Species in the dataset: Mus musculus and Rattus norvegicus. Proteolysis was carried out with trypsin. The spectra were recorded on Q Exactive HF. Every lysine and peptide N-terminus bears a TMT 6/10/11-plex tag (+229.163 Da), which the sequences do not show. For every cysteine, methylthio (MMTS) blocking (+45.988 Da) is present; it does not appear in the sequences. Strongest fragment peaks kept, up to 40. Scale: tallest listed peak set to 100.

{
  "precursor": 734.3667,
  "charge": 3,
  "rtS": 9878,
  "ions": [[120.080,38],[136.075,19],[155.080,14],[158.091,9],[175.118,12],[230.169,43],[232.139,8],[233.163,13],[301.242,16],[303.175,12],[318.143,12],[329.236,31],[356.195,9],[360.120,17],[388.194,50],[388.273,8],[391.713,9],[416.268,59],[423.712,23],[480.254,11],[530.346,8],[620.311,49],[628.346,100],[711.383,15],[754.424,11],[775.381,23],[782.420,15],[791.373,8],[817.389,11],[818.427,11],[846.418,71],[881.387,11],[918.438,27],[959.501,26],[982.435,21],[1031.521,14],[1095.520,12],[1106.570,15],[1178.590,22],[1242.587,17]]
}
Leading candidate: VSPDM(ox)AIFITM(ox)NPGYAGR
Confidence in the match: secure, 99%
PTMs: oxidation on M5 and oxidation on M11
Formula: C94[13C]4H154N23[15N]O29S2
Theoretical neutral mass: 2200.0860 Da
Precursor mass error: -3.5 ppm
Intensity explained: 84%
Bonds covered: 13 of 17
Order taken from the database: P3-D4, M11-N12, P13-Y15
Assigned peaks:
628.346 b4
846.418 b6
416.268 b2
620.311 y6
230.169 cleaved tag
120.080 Imm-F
329.236 b1
918.438 y9-CH4SO
959.501 b7
775.381 b5
1178.590 y11-CH4SO
982.435 y9
136.075 Imm-Y
360.120 int PDM(ox)
1242.587 y11
301.242 a1
782.420 b6-CH4SO
1106.570 b8
711.383 b5-CH4SO
155.080 int PG
1031.521 y10-CH4SO
1095.520 y10
303.175 y3
318.143 int PGY
175.118 y1
817.389 y8-CH4SO
818.427 a6
881.387 y8
158.091 y1-NH3
232.139 y2
388.273 a2